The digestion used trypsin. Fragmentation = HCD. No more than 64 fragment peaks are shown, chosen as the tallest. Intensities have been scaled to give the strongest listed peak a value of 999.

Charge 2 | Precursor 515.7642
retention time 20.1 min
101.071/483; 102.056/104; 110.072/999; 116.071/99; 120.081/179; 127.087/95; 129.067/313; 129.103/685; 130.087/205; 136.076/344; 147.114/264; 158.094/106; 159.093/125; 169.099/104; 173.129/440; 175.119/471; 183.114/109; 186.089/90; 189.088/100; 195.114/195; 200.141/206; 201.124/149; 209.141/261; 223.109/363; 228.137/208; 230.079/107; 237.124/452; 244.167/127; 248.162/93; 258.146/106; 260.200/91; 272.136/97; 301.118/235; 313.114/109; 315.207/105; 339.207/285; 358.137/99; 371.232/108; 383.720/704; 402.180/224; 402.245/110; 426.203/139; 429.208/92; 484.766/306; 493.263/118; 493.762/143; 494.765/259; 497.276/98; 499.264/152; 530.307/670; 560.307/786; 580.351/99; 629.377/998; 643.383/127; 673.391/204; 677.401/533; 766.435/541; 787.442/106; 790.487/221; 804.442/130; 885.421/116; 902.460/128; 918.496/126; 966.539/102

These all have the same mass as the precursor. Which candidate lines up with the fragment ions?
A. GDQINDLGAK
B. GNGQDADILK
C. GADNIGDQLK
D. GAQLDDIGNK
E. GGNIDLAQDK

Candidate C.

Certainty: very strong
Fragment ions:
| m/z | ion |
|---|---|
| 101.07 | a2 |
| 129.07 | b2 |
| 129.10 | y1-18 |
| 130.09 | y1-17 |
| 147.11 | y1 |
| 260.20 | y2 |
| 358.14 | b4 |
| 371.23 | y3-17 |
| 560.31 | y5 |
| 673.39 | y6 |
| 787.44 | y7 |
| 902.46 | y8 |